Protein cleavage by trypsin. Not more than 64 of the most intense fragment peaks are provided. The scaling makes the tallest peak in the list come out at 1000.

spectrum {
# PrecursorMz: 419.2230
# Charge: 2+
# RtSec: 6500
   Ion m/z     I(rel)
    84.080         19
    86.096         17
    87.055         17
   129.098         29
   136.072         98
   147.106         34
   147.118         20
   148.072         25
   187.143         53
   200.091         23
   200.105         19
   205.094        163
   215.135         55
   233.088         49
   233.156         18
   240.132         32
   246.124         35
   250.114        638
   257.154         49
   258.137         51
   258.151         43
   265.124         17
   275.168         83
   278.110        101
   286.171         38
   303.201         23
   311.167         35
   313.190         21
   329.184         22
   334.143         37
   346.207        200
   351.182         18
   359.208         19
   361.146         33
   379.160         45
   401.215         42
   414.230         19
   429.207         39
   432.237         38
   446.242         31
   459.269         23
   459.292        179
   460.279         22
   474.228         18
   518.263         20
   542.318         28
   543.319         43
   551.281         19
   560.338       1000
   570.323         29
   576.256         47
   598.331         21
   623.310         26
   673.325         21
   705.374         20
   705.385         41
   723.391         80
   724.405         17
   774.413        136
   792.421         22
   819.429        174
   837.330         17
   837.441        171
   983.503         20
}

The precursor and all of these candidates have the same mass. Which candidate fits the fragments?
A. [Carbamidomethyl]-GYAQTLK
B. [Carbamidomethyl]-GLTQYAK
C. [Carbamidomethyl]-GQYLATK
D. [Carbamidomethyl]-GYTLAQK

Best fit: D
b and y ions matched: 3 for A, 2 for B, 1 for C and 7 for D.

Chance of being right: 85%
Matched peaks: 84.080 imm K-NH3 | 86.096 imm L/I | 87.055 a1 | 136.072 imm Y | 250.114 a2 | 275.168 y2 | 278.110 b2 | 329.184 y3-NH3 | 346.207 y3 | 361.146 b3-H2O | 379.160 b3 | 414.230 internal TLAQ | 459.292 y4 | 474.228 b4-H2O | 542.318 y5-H2O | 543.319 y5-NH3 | 560.338 y5 | 673.325 b6-H2O | 705.385 y6-H2O | 723.391 y6 | 837.441 precursor